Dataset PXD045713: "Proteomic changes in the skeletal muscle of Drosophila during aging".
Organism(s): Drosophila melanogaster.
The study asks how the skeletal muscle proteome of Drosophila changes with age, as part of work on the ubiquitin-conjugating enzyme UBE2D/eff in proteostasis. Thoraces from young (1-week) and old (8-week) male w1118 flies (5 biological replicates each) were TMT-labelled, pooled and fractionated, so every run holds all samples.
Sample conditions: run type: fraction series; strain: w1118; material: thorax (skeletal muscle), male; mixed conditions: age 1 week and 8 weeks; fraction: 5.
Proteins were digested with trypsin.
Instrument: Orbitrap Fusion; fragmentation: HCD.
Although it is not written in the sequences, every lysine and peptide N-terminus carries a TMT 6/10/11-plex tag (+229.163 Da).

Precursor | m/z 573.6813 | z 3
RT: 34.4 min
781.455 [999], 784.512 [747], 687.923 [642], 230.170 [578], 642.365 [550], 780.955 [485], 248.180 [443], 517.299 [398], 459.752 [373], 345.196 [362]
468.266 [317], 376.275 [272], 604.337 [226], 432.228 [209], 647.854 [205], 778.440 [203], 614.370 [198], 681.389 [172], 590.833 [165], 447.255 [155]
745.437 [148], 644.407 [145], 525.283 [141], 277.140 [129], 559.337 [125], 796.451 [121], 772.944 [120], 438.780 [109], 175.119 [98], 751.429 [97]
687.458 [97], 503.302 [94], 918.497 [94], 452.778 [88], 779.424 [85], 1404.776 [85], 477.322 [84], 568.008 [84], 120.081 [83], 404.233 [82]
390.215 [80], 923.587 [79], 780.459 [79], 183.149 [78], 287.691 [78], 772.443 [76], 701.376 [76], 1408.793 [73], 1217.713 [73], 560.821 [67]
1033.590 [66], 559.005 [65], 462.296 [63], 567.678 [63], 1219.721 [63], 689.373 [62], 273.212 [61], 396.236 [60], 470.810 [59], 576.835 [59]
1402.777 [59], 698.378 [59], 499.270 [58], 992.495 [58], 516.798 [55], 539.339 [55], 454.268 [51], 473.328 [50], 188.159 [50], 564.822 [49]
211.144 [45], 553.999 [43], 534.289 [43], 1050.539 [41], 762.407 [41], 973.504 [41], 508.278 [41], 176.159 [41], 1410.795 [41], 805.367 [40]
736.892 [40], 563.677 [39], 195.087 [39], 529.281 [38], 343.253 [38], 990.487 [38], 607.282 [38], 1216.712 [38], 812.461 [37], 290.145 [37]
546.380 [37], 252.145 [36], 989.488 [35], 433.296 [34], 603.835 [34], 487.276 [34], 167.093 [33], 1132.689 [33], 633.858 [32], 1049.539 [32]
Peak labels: y1 +K at 376.275 | y2 +T at 477.322 | y3(2+) +P at 287.691 | y4 +L at 687.458 | y5 +P at 784.512 | y6(2+) +R at 470.810 | y7(2+) +H at 539.339 | y9(2+) +PL at 644.407 | y10(2+) +S at 687.923 | b1 +D at 345.196 | b2 +S at 432.228 | b3 +P at 529.281 | b4 +L at 642.365 | b5 +H at 779.424 | b5(2+) at 390.215 | b6(2+) +R at 468.266 | y6-17 at 923.587 | y6-17(2+) at 462.296 | b6-17 at 918.497 | b6-17(2+) at 459.752 | b7-17(2+) at 508.278 | b8-17(2+) at 564.822 | a2 at 404.233 | a4 at 614.370 | a5 at 751.429 | precursor-18(3+) at 567.678 | precursor-17(3+) at 568.008 | tag ion at 230.170
Putative IDs:
1. DSPLHRPLPTK (99%)
Error: -1.4 ppm
Intensity explained: 44%
Bonds covered: 10 of 10
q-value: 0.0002
From protein: Z band alternatively spliced PDZ-motif protein 66, isoform E (Zasp66, Q8IQB4)
Organism: Drosophila melanogaster